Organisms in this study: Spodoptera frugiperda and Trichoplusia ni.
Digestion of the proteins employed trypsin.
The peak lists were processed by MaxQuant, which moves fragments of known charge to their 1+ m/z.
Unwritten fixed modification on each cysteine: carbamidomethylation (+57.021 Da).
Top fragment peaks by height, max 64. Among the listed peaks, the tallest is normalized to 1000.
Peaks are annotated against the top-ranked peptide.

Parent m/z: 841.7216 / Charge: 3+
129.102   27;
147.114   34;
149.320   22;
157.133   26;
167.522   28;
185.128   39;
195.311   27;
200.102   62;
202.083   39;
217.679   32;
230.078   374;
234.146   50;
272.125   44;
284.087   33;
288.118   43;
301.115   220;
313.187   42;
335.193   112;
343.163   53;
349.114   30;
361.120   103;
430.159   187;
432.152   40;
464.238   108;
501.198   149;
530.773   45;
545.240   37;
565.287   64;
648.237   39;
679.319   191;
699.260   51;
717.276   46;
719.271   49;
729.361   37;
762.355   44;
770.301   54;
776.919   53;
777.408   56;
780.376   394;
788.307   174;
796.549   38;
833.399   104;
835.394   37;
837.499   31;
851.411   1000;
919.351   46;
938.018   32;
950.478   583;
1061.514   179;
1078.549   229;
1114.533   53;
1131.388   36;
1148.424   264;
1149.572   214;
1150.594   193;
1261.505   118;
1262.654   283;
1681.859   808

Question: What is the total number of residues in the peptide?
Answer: 24 amino acid residues.

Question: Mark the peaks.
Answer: 147.114 [y1 +K], 234.146 [y2 +S], 335.193 [y3 +T], 464.238 [y4 +E], 565.287 [y5 +T], 679.319 [y6 +N], 780.376 [y7 +T], 851.411 [y8 +A], 950.478 [y9 +V], 1078.549 [y10 +Q], 1149.572 [y11 +A], 1262.654 [y12 +L], 230.078 [b2 +ND], 301.115 [b3 +A], 430.159 [b4 +E], 501.198 [b5 +A], 717.276 [b7 +SE], 788.307 [b8 +A], 919.351 [b9 +M], 1148.424 [b11 +ND], 1261.505 [b12 +I], 129.102 [y1-H2O], 762.355 [y7-H2O], 833.399 [y8-H2O], 1061.514 [y10-NH3], 530.773 [y10-H2O^2], 284.087 [b3-NH3], 699.260 [b7-H2O], 770.301 [b8-H2O], 1131.388 [b11-NH3], 202.083 [a2], 157.133 [int. LA-CO], 185.128 [int. LA], 200.102 [int. AQ], 272.125 [int. AEA], 288.118 [int. EAS], 313.187 [int. LAQ], 343.163 [int. NDI], 361.120 [int. MND]

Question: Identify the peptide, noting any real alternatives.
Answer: NDAEASEAMNDILAQVATNTETSK
Reliability: 99%

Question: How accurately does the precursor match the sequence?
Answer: m/z (calc) = 841.7220; error = -0.5 ppm.